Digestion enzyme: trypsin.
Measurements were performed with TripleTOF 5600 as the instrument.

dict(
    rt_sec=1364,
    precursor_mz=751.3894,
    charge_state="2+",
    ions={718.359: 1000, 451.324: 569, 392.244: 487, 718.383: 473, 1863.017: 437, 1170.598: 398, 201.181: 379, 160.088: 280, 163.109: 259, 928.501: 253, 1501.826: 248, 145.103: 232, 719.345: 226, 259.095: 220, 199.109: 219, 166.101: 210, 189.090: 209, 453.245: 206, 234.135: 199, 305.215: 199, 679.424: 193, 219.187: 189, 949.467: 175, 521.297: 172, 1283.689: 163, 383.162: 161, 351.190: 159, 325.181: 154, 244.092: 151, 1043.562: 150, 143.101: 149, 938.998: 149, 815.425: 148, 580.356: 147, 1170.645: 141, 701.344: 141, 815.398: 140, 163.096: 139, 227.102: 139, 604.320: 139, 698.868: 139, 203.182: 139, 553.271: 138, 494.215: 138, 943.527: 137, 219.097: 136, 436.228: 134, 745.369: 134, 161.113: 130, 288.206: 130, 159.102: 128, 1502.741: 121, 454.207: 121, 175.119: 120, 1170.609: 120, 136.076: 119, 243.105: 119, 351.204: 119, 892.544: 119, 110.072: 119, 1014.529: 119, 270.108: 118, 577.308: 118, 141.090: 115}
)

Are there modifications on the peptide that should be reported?
Yes. Modification list: an iTRAQ 8-plex tag on the N-terminus.

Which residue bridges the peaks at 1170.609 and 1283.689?
Gap 113.080: leucine or isoleucine (L/I), residue mass 113.084.

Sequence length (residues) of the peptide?
The peptide has 11 residues.

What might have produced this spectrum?
[+304.2054]-SPDNPLNQIAE, probability 99%

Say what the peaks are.
718.359 = b4 | 392.244 = b1 | 928.501 = b6 | 453.245 = int PLNQ | 305.215 = cleaved tag | 1283.689 = b9 | 815.425 = b5 | 701.344 = b4-17 | 604.320 = b3 | 219.097 = y2 | 1170.609 = b8

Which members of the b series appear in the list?
b1, b3, b4, b5, b6, b8 and b9.

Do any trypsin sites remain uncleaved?
There are none.

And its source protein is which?
Coiled-coil domain-containing protein (Ahy_B09g099519, A0A444XTY9), residues 220 to 230; number of other genes with the same peptide: 1.

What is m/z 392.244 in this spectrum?
For m/z 392.244, the assignment is b1: the first residue (S), charge 1+.